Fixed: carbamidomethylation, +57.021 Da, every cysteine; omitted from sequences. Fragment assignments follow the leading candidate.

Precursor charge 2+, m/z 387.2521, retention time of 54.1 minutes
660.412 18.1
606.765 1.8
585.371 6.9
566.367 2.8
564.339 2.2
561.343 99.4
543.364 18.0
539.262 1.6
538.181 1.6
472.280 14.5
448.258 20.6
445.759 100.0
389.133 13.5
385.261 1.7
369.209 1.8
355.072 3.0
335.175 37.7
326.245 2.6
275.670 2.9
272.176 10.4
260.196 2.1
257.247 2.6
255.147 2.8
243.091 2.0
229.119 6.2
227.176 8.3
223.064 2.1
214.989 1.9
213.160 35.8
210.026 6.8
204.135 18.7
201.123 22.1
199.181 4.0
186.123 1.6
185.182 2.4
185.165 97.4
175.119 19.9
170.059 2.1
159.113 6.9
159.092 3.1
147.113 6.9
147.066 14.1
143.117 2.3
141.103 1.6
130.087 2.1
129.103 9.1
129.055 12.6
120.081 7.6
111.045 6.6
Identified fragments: [(147.113, "y1 +K"), (204.135, "y2 +G"), (335.175, "y3 +M"), (448.258, "y4 +L"), (561.343, "y5 +L"), (660.412, "y6 +V"), (213.160, "b2 +LV"), (326.245, "b3 +L"), (129.103, "y1-18"), (130.087, "y1-17"), (186.123, "y2-18"), (185.165, "a2"), (199.181, "int. LL-28"), (227.176, "int. LL")]
First choice: LVLLMGK
Estimated confidence: high, 99%
Modified residues: none
Precursor mass error: +2.0 ppm
Protein: Profilin-1 (PFN1, P07737)
Specificity: one end was not made by the enzyme

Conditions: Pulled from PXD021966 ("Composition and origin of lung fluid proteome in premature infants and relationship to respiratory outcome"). Sample from Homo sapiens. Conditions of this sample: material: tracheal aspirate; clinical group: intubated premature infant with lung injury. Protein cleavage by trypsin. Instrument and fragmentation method: Q Exactive, HCD.